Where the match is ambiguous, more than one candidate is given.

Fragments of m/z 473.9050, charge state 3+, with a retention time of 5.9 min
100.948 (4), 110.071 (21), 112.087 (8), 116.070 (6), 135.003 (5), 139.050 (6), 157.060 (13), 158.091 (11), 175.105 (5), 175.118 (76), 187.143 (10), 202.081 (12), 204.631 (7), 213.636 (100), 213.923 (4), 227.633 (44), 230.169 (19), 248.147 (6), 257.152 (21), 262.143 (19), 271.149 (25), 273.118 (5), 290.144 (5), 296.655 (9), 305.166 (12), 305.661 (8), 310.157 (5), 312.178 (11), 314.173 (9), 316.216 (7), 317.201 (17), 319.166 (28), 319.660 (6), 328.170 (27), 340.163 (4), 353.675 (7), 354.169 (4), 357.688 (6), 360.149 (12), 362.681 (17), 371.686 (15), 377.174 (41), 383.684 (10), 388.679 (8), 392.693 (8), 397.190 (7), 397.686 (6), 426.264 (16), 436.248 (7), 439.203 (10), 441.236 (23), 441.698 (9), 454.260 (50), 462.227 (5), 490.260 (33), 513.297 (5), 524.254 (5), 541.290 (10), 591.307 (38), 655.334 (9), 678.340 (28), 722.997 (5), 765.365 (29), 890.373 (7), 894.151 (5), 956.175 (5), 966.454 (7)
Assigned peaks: 175.12 [y1], 290.14 [y2], 377.17 [y3], 490.26 [y4], 591.31 [y5], 678.34 [y6], 765.37 [y7], 317.20 [b1], 454.26 [b2], 227.63 [b2++], 541.29 [b3], 271.15 [b3++], 655.33 [b4], 328.17 [b4++], 371.69 [b5++], 158.09 [y1-NH3], 273.12 [y2-NH3], 360.15 [y3-NH3], 436.25 [b2-H2O], 262.14 [b3-H2O++], 319.17 [b4-H2O++], 319.66 [b4-NH3++], 362.68 [b5-H2O++], 426.26 [a2], 513.30 [a3], 202.08 [internal SN], 110.07 [imm H], 112.09 [imm R-NH3], 230.17 [whole tag]
Shortlist:
* [+229.1629]-SHSNSSTLSDR (confidence 99%)
Chemical formula: C53[13C]4H95N18[15N]O23
Matched intensity: 62%
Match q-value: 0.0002
Source protein: Ral GTPase activating protein catalytic subunit alpha 2 (RALGAPA2, A0A8V0YYS5)
Precursor neutral mass: 1418.693 Da
Residues the ladder does not order: none

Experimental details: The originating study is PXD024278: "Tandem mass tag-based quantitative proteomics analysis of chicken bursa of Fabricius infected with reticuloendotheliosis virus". The sample was obtained from Gallus gallus. Sample details: strain: specific-pathogen-free chicken; material: bursa of Fabricius; fraction: 5. The digestion used trypsin. Instrument used: Q Exactive Plus. Fragmentation used: HCD.